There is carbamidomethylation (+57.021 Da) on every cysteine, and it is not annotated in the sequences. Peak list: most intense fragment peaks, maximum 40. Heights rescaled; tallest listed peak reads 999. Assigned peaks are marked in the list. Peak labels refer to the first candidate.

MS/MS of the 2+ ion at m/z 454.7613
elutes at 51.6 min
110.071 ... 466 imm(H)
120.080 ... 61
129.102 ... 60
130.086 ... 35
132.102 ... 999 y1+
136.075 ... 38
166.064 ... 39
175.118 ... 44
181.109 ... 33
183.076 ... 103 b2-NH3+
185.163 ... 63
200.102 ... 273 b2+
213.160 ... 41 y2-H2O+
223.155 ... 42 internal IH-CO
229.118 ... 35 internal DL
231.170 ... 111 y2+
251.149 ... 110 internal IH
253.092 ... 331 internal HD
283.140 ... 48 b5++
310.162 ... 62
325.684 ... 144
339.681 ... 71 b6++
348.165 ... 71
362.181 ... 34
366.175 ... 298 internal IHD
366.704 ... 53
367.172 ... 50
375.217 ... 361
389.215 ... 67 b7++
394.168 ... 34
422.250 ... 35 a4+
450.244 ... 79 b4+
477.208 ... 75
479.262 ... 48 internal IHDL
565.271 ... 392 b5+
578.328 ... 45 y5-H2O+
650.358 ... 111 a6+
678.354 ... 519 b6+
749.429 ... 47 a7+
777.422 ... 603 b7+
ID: AQIHDLVL (fairly confident)
Chemical formula: C41H69N11O12
Precursor error: -5.1 ppm
Share of listed intensity explained: 79%
Cleavages seen: 5 of 7
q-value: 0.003
Protein's organism: Homo sapiens

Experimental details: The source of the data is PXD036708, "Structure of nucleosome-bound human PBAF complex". The sample material stems from Homo sapiens. Experimental condition: strain: Expi293F; material: purified recombinant PBAF complex bound to acetylated nucleosome; treatment: DSS cross-linking with ADP-BeF3. Peptides were generated by digestion with trypsin. How were the spectra acquired? On Q Exactive, using HCD.